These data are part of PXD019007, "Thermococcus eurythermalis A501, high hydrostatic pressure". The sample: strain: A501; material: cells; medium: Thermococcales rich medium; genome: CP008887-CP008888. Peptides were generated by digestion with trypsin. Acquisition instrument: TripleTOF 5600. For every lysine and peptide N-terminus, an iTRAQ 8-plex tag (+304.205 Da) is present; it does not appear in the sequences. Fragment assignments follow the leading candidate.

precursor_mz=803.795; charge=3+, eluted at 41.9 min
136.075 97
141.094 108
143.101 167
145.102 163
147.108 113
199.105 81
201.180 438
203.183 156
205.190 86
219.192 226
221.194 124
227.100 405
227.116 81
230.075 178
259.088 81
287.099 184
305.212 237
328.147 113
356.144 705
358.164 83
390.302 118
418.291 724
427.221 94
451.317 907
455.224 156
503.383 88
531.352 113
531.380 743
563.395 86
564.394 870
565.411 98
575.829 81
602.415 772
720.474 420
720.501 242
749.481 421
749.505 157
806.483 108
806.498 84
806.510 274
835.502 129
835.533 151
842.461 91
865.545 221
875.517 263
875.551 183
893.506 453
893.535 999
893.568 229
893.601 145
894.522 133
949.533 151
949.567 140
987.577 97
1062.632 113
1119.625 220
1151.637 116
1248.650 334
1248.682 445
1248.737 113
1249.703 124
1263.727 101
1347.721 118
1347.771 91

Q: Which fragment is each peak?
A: 451.317: y1, 564.394: y2, 720.501: y4, 835.533: y5, 949.567: y6, 1062.632: y7, 418.291: b1, 531.380: b2, 602.415: b3, 749.481: b4, 806.510: b5, 893.535: b6, 1119.625: b8, 1248.682: b9, 1347.771: b10, 875.517: b6-H2O, 390.302: a1, 503.383: a2, 865.545: a6, 230.075: internal-ND, 287.099: internal-NDG, 356.144: internal-PEE, 305.212: cleaved tag

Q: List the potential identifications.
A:
1) LIAFGSPEEVLNDGVIK 0.99

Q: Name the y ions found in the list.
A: y1, y2, y4, y5, y6 and y7.

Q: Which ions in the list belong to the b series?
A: b1, b2, b3, b4, b5, b6, b8, b9 and b10.

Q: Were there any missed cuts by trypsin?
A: The peptide contains none.